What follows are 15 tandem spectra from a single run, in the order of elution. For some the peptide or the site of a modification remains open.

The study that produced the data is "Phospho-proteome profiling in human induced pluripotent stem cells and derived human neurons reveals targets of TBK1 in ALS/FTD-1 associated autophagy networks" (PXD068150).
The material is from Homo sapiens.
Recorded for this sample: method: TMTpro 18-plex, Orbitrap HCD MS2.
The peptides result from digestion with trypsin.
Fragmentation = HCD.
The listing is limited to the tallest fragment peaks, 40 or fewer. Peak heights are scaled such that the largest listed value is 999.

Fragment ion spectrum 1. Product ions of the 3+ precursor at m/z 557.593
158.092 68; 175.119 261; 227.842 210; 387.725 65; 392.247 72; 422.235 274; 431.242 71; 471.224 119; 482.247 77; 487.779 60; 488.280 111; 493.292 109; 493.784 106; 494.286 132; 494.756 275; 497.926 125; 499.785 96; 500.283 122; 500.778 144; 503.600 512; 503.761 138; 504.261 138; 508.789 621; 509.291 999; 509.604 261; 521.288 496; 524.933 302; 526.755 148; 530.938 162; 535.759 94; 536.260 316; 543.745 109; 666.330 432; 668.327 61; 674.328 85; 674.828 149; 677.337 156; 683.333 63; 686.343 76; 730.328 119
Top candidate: [+304.2071]-SEPRS[+79.9663]PSHSM[+15.9949]R (confident)
Modified residues: a TMTpro tag on the N-terminus, phosphorylation on S5 and oxidation on M10
Chemical formula: C58[13C]7H109N20[15N]2O25PS
Intensity explained: 36%
Taxon: Homo sapiens
Peak labels:
175.119 → y1
730.328 → y6
392.247 → b1
521.288 → b2
387.725 → b4++
471.224 → b5++
158.092 → y1-NH3
482.247 → y4-CH4SO
666.330 → y6-CH4SO
526.755 → y9-H3PO4++
422.235 → b5-H3PO4++
493.292 → a2
524.933 → prec-H3PO4+++
536.260 → prec-CH4SO+++

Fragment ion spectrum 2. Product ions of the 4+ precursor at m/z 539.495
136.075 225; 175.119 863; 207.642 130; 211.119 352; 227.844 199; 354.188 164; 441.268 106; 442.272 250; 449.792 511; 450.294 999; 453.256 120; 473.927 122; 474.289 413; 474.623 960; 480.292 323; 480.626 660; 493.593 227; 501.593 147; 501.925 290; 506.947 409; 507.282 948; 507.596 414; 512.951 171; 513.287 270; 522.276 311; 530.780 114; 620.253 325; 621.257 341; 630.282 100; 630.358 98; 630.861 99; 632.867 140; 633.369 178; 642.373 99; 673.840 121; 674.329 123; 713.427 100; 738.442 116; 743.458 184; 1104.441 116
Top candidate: [+304.2071]-HIAEC[+57.0215]HPEC[+57.0215]SPNEDR (possible)
Peak labels:
175.119 → y1
630.282 → y5
442.272 → b1

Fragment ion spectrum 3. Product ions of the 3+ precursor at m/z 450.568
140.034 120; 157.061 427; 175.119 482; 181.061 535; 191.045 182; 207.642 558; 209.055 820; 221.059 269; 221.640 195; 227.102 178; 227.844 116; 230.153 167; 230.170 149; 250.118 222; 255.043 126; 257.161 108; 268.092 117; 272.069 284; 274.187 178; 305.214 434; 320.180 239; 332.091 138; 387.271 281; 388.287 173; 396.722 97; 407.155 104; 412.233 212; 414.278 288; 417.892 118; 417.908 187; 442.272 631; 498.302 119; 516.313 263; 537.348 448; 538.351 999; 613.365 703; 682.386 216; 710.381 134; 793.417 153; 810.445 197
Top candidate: [+304.2071]-HQS[+79.9663]PEIVR (confident)
Modified residues: a TMTpro tag on the N-terminus and phosphorylation on S3
Chemical formula: C49[13C]7H94N15[15N]2O19P
Intensity explained: 40%
Taxon: Homo sapiens
Peak labels:
175.119 → y1
274.187 → y2
387.271 → y3
516.313 → y4
613.365 → y5
442.272 → b1
221.640 → b1++
257.161 → y2-NH3
498.302 → y4-H2O
682.386 → y6-H3PO4
810.445 → y7-H3PO4
320.180 → b3-H3PO4++
414.278 → a1
417.908 → prec-H3PO4+++
305.214 → cleaved tag

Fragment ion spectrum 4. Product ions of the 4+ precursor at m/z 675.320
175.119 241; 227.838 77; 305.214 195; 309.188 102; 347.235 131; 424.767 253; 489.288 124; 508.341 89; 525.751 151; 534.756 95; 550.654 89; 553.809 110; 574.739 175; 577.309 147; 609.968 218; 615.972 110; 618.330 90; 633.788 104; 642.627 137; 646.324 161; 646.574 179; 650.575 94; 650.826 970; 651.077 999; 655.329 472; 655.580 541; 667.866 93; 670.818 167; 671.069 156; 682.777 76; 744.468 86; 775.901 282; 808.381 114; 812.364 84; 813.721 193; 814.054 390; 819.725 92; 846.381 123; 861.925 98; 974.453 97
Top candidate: [+304.2071]-S[+79.9663]RSTC[+57.0215]GDSEVEEESPGK[+304.2071]R (possible); [+304.2071]-SRS[+79.9663]TC[+57.0215]GDSEVEEESPGK[+304.2071]R (possible)
Taxon: Homo sapiens
Peak labels (first sequence):
175.119 → y1
424.767 → y5++
489.288 → y6++
553.809 → y7++
618.330 → y8++
667.866 → y9++
775.901 → y11++
861.925 → y13++
574.739 → b7++
682.777 → b9++
744.468 → y4-NH3
309.188 → b3-H3PO4++
525.751 → b7-H3PO4++
633.788 → b9-H3PO4++
812.364 → b12-H3PO4++
650.826 → prec-H3PO4++++
670.818 → prec-H2O++++
671.069 → prec-NH3++++
305.214 → cleaved tag
651.077 → prec-H3PO4++++ 13C

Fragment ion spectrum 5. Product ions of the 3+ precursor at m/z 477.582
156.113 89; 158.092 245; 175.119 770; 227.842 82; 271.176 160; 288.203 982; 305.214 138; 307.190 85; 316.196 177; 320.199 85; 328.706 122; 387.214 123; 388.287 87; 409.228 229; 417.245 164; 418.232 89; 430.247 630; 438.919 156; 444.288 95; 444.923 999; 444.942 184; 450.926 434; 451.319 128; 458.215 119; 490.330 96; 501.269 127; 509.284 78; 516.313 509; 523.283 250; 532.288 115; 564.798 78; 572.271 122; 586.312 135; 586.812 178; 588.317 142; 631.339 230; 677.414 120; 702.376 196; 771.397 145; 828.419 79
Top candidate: [+304.2071]-RTS[+79.9663]ADVEIR (probable); [+304.2071]-RT[+79.9663]SADVEIR (unlikely)
Modified residues: a TMTpro tag on the N-terminus and phosphorylation on S3
Chemical formula: C50[13C]7H101N16[15N]2O22P
Intensity explained: 61%
Taxon: Homo sapiens
Peak labels (first sequence):
175.119 → y1
288.203 → y2
417.245 → y3
516.313 → y4
631.339 → y5
702.376 → y6
458.215 → b5++
572.271 → b7++
158.092 → y1-NH3
271.176 → y2-NH3
771.397 → y7-H3PO4
316.196 → b3-H3PO4++
409.228 → b5-H3PO4++
523.283 → b7-H3PO4++
444.923 → prec-H3PO4+++
305.214 → cleaved tag

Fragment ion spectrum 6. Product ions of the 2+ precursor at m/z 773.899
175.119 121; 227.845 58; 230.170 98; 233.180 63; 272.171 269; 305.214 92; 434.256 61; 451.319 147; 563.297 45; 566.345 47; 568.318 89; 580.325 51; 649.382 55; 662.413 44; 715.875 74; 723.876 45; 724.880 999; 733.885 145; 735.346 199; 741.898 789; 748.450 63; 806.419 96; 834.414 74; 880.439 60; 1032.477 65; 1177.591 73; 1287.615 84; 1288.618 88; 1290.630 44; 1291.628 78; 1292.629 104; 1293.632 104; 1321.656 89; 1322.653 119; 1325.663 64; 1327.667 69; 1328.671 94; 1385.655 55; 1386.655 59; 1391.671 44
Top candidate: [+304.2071]-EEGDVM[+15.9949]DK[+304.2071] (probable)
Modified residues: a TMTpro tag on the N-terminus, oxidation on M6 and a TMTpro tag on K8
Chemical formula: C52[13C]14H109N11[15N]4O24S
Intensity explained: 35%
Taxon: Homo sapiens
Peak labels:
451.319 → y1
566.345 → y2
434.256 → b1
563.297 → b2
735.346 → b4
834.414 → b5
649.382 → y3-CH4SO
748.450 → y4-CH4SO
1032.477 → b7-CH4SO
806.419 → a5
741.898 → prec-CH4SO++
305.214 → cleaved tag

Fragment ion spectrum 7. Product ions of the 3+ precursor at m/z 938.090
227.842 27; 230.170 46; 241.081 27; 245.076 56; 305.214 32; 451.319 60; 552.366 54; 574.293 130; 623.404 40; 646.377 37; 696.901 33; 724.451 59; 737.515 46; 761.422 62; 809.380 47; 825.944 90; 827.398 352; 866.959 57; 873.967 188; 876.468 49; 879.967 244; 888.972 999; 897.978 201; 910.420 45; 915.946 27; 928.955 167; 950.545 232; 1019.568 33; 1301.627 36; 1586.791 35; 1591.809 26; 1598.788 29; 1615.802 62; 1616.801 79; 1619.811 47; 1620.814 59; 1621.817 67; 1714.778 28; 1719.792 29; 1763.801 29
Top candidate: [+304.2071]-K[+304.2071]PAQEETEETSSQES[+79.9663]AEED (possible); [+304.2071]-K[+304.2071]PAQEETEETSS[+79.9663]QESAEED (unlikely); [+304.2071]-K[+304.2071]PAQEETEETS[+79.9663]SQESAEED (unlikely)
Taxon: Homo sapiens
Peak labels (first sequence):
737.515 → b1
646.377 → b6++
696.901 → b7++
761.422 → b8++
825.944 → b9++
876.468 → b10++
245.076 → y2-H2O
305.214 → cleaved tag

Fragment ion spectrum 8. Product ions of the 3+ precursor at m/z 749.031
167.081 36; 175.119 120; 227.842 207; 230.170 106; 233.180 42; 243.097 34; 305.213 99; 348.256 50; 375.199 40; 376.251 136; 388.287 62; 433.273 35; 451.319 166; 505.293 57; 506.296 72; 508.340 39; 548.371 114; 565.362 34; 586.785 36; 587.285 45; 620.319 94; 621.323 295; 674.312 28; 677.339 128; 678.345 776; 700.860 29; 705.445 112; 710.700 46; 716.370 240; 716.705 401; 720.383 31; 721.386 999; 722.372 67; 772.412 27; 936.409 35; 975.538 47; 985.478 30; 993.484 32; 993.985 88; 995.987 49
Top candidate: [+304.2071]-QLTGGVDVERNST[+79.9663]EAER (possible); [+304.2071]-QLTGGVDVERNS[+79.9663]TEAER (unlikely)
Taxon: Homo sapiens
Peak labels (first sequence):
175.119 → y1
375.199 → y3
433.273 → b1
975.538 → b7
587.285 → y5-H3PO4
674.312 → y6-H3PO4
586.785 → y10-H3PO4++
772.412 → b12-NH3++
716.370 → prec-H3PO4+++
305.213 → cleaved tag
716.705 → prec-H3PO4+++ 13C

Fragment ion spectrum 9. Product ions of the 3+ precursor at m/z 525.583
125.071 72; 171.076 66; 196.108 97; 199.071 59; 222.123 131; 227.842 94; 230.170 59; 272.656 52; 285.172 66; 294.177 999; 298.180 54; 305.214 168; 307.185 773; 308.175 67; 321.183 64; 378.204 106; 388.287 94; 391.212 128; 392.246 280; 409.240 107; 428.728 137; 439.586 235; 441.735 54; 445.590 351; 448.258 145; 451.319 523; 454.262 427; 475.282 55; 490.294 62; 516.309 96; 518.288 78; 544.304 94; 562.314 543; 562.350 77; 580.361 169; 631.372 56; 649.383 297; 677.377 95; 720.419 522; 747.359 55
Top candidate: [+304.2071]-STS[+79.9663]PAS[+79.9663]EK[+304.2071] (likely); [+304.2071]-ST[+79.9663]SPAS[+79.9663]EK[+304.2071] (unlikely)
Taxon: Homo sapiens
Peak labels (first sequence):
451.319 → y1
580.361 → y2
747.359 → y3
392.246 → b1
562.350 → y2-H2O
649.383 → y3-H3PO4
720.419 → y4-H3PO4
409.240 → y5-H3PO4++
475.282 → b2-H2O
562.314 → b3-H3PO4
305.214 → cleaved tag

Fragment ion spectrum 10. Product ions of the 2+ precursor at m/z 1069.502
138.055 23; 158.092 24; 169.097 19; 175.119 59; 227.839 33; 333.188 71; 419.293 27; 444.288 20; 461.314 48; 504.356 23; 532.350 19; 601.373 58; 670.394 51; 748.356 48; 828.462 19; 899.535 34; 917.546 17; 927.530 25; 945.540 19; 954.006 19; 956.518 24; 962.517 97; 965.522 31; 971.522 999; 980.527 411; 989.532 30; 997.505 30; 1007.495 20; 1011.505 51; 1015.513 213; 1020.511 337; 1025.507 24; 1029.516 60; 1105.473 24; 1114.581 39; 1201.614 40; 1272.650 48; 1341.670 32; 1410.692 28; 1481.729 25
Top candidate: [+304.2071]-RAS[+79.9663]S[+79.9663]ASVPAVGASAEGTR (confident)
Modified residues: a TMTpro tag on the N-terminus, phosphorylation on S3 and phosphorylation on S4
Chemical formula: C75[13C]7H143N25[15N]2O35P2
Intensity explained: 35%
Taxon: Homo sapiens
Peak labels:
175.119 → y1
333.188 → y3
748.356 → y8
1015.513 → y11
1114.581 → y12
1201.614 → y13
1272.650 → y14
461.314 → b1
532.350 → b2
158.092 → y1-NH3
997.505 → y11-H2O
1341.670 → y15-H3PO4
601.373 → b3-H3PO4
1025.507 → b7-H3PO4
1105.473 → b7-H2O
504.356 → a2
1020.511 → prec-H3PO4++

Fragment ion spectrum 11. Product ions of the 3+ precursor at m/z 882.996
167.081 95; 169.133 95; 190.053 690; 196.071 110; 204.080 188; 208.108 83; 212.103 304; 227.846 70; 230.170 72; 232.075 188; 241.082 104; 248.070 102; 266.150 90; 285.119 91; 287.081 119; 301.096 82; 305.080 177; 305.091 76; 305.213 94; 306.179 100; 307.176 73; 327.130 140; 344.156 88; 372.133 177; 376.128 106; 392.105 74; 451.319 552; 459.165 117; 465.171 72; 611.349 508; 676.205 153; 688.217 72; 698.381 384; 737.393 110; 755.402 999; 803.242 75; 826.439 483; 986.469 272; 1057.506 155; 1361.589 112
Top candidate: [+42.0106]-M[+15.9949]DPNC[+57.0215]SC[+57.0215]S[+79.9663]PVGSC[+57.0215]AC[+57.0215]AGSC[+57.0215]K[+304.2071] (likely); [+42.0106]-M[+15.9949]DPNC[+57.0215]S[+79.9663]C[+57.0215]SPVGSC[+57.0215]AC[+57.0215]AGSC[+57.0215]K[+304.2071] (unlikely)
Taxon: Homo sapiens
Peak labels (first sequence):
451.319 → y1
611.349 → y2
306.179 → y2++
698.381 → y3
755.402 → y4
826.439 → y5
986.469 → y6
1057.506 → y7
1361.589 → y10
190.053 → b1
305.080 → b2
676.205 → b5
737.393 → y4-H2O
241.082 → b2-CH4SO
204.080 → int C[+57.0215]A-CO
212.103 → int PN
232.075 → int C[+57.0215]A
248.070 → int C[+57.0215]S
287.081 → int GSC[+57.0215]-H2O
305.091 → int GSC[+57.0215]
327.130 → int DPN
372.133 → int PNC[+57.0215]
376.128 → int GSC[+57.0215]A
392.105 → int C[+57.0215]AC[+57.0215]
459.165 → int PNC[+57.0215]S
305.213 → cleaved tag

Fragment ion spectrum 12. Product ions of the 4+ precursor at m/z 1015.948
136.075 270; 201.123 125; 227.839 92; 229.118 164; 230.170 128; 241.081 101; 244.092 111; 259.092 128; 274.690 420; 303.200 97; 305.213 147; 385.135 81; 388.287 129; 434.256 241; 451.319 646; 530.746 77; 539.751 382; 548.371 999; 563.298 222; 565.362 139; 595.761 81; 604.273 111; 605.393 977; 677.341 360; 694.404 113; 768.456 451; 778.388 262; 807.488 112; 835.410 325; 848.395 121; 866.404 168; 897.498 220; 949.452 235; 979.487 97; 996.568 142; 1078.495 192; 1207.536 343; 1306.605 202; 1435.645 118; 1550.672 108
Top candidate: [+304.2071]-EENTGNEEVEDGTEETLS[+79.9663]QHS[+79.9663]DGIVEYGPK[+304.2071] (unlikely); [+304.2071]-EENTGNEEVEDGTEET[+79.9663]LSQHS[+79.9663]DGIVEYGPK[+304.2071] (unlikely); [+304.2071]-EENTGNEEVEDGT[+79.9663]EETLSQHS[+79.9663]DGIVEYGPK[+304.2071] (unlikely); [+304.2071]-EENTGNEEVEDGTEET[+79.9663]LS[+79.9663]QHSDGIVEYGPK[+304.2071] (unlikely)
Peak labels (first sequence):
451.319 → y1
548.371 → y2
274.690 → y2++
605.393 → y3
303.200 → y3++
768.456 → y4
897.498 → y5
996.568 → y6
434.256 → b1
563.298 → b2
677.341 → b3
778.388 → b4
835.410 → b5
949.452 → b6
1078.495 → b7
1207.536 → b8
1306.605 → b9
1435.645 → b10
1550.672 → b11
201.123 → int EV-CO
229.118 → int EV
241.081 → int EE-H2O
244.092 → int EN
259.092 → int EE
136.075 → imm Y
305.213 → cleaved tag

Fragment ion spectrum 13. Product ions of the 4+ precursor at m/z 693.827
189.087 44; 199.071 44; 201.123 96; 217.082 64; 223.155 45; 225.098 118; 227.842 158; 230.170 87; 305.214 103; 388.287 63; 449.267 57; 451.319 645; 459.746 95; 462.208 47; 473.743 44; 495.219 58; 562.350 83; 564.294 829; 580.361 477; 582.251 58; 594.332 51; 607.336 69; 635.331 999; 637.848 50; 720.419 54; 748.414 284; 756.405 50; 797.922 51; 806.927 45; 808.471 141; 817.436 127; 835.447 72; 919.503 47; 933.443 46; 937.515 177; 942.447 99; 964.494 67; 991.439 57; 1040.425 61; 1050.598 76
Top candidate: [+304.2071]-GSDALSETS[+79.9663]S[+79.9663]VSHIEDLEK[+304.2071] (unlikely); [+304.2071]-GSDALSET[+79.9663]S[+79.9663]SVSHIEDLEK[+304.2071] (unlikely); [+304.2071]-GSDALSET[+79.9663]SS[+79.9663]VSHIEDLEK[+304.2071] (unlikely)
Peak labels (first sequence):
451.319 → y1
580.361 → y2
808.471 → y4
937.515 → y5
1050.598 → y6
594.332 → y7++
637.848 → y8++
449.267 → b2
564.294 → b3
635.331 → b4
748.414 → b5
835.447 → b6
964.494 → b7
1040.425 → b16++
562.350 → y2-H2O
919.503 → y5-H2O
817.436 → b6-H2O
991.439 → b16-H3PO4++
607.336 → a4
720.419 → a5
189.087 → int SE-CO
199.071 → int SE-H2O
201.123 → int LS
217.082 → int SE
225.098 → int SH
495.219 → int HIED
305.214 → cleaved tag

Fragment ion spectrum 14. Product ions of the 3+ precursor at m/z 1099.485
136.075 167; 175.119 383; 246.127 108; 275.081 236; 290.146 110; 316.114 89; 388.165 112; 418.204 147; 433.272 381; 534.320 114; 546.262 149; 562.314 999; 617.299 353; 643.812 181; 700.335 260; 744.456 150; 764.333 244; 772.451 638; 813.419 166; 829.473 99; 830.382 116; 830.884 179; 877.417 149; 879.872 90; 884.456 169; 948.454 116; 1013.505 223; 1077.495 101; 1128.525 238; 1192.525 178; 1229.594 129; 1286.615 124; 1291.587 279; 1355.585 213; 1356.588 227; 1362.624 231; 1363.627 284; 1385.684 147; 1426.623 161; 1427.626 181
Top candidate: [+304.2071]-QEPLGS[+79.9663]DSEGVNC[+57.0215]LAYDEAIM[+15.9949]AQQDR (likely); [+304.2071]-QEPLGSDS[+79.9663]EGVNC[+57.0215]LAYDEAIM[+15.9949]AQQDR (unlikely)
Taxon: Homo sapiens
Peak labels (first sequence):
175.119 → y1
290.146 → y2
418.204 → y3
546.262 → y4
617.299 → y5
764.333 → y6
877.417 → y7
948.454 → y8
1077.495 → y9
1192.525 → y10
1355.585 → y11
1426.623 → y12
433.272 → b1
562.314 → b2
772.451 → b4
829.473 → b5
700.335 → y6-CH4SO
813.419 → y7-CH4SO
884.456 → y8-CH4SO
1013.505 → y9-CH4SO
1128.525 → y10-CH4SO
1291.587 → y11-CH4SO
1362.624 → y12-CH4SO
1229.594 → b9-H3PO4
1286.615 → b10-H3PO4
1385.684 → b11-H3PO4
534.320 → a2
744.456 → a4
275.081 → int NC[+57.0215]
316.114 → int DEA
388.165 → int NC[+57.0215]L
136.075 → imm Y
1356.588 → y11 13C
1363.627 → y12-CH4SO 13C
1427.626 → y12 13C

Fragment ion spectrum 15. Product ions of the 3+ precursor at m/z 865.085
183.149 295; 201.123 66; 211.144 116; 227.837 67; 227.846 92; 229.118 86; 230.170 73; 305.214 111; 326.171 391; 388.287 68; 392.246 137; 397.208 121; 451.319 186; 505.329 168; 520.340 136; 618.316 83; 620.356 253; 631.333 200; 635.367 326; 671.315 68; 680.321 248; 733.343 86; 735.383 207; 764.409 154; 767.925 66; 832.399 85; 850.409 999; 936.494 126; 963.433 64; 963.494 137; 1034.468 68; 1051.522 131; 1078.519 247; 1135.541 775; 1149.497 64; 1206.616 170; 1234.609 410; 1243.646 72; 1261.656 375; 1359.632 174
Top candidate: [+304.2071]-SLDDDLDGVPLDATEDS[+79.9663]K[+304.2071] (confident)
Modified residues: a TMTpro tag on the N-terminus, phosphorylation on S17 and a TMTpro tag on K18
Chemical formula: C94[13C]14H176N21[15N]4O45P
Intensity explained: 94%
Taxon: Homo sapiens
Peak labels:
451.319 → y1
618.316 → y2
733.343 → y3
963.433 → y5
1034.468 → y6
1149.497 → y7
1359.632 → y9
680.321 → y9++
392.246 → b1
505.329 → b2
620.356 → b3
735.383 → b4
850.409 → b5
963.494 → b6
1078.519 → b7
1135.541 → b8
1234.609 → b9
520.340 → y2-H3PO4
635.367 → y3-H3PO4
764.409 → y4-H3PO4
936.494 → y6-H3PO4
1051.522 → y7-H3PO4
1261.656 → y9-H3PO4
631.333 → y9-H3PO4++
671.315 → y9-H2O++
832.399 → b5-H2O
1206.616 → a9
183.149 → int PL-CO
201.123 → int LD-CO
211.144 → int PL
229.118 → int LD
326.171 → int PLD
397.208 → int PLDA
305.214 → cleaved tag